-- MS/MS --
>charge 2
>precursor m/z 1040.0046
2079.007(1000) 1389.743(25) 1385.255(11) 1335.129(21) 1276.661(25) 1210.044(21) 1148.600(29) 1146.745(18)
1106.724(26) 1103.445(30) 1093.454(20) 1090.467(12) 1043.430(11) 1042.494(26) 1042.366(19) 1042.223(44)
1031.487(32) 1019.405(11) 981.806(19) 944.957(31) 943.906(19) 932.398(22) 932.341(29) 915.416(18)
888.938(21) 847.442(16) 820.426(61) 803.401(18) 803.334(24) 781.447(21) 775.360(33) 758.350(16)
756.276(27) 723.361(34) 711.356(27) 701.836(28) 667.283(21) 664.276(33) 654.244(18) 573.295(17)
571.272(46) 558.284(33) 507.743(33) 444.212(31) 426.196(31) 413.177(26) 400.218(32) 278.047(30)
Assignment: SSQGSQDLQGTGLPHWPQR
Conf.: fairly confident
PTMs: none
Calculated mass: 2077.9930 Da
Share of listed intensity explained: 57%
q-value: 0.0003
Species: Mus musculus
Order not shown by the fragments: S1-Q3, G4-D7, G10-L13, H15-R19
Peaks accounted for:
723.36: y5
820.43: y6
1148.60: y10
1276.66: y11
1389.74: y12
888.94: y16++
803.40: y6-NH3
1031.49: p-NH3++
2079.01: p

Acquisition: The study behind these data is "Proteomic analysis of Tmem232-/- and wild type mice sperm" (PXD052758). The origin of the sample is Mus musculus. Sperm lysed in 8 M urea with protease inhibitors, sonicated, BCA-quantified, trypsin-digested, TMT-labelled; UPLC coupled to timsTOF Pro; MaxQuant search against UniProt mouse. The sample: material: sperm from caudal epididymis; time: 8 weeks old; multiplexed genotypes: Tmem232 knockout and wild type. The peptides come from proteins digested with trypsin. Instrument | timsTOF Pro. The software merged each recognised isotope cluster into one peak at charge 1.